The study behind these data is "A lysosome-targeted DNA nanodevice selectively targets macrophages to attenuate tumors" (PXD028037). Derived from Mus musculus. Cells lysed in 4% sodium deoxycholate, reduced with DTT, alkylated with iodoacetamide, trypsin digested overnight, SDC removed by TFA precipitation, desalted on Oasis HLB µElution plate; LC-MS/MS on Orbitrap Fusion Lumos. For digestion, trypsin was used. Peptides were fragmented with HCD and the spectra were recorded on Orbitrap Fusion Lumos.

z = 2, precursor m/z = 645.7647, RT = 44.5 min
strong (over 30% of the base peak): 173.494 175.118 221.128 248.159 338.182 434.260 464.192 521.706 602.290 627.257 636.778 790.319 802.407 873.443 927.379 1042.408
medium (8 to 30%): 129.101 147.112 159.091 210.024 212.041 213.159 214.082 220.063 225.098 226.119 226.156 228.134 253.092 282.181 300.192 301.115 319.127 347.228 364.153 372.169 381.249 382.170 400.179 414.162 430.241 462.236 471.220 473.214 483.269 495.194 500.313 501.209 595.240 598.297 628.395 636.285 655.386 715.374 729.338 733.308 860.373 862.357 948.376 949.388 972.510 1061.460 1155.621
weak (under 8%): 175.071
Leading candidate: TFDHYC(cam)EYR (confident)
Monoisotopic mass: 1289.5135 Da | Mass error: +1.0 ppm | Protein: Cytoplasmic dynein 1 heavy chain 1 (Dync1h1, Q9JHU4) | Measured neutral mass: 1289.515 Da | Order taken from the database: C6-E7
Fragment annotation:
175.118 y1
338.182 y2
627.257 y4
790.319 y5
927.379 y6
464.192 y6++
1042.408 y7
521.706 y7++
595.240 y8++
364.153 b3
501.209 b4
221.128 a2
473.214 a4
Looks chimeric with: SSGSVASLPQSDR [z=2] - b2 175.071, b4 319.127, y5 602.290, y6 715.374, y7 802.407, y8 873.443, y9 972.510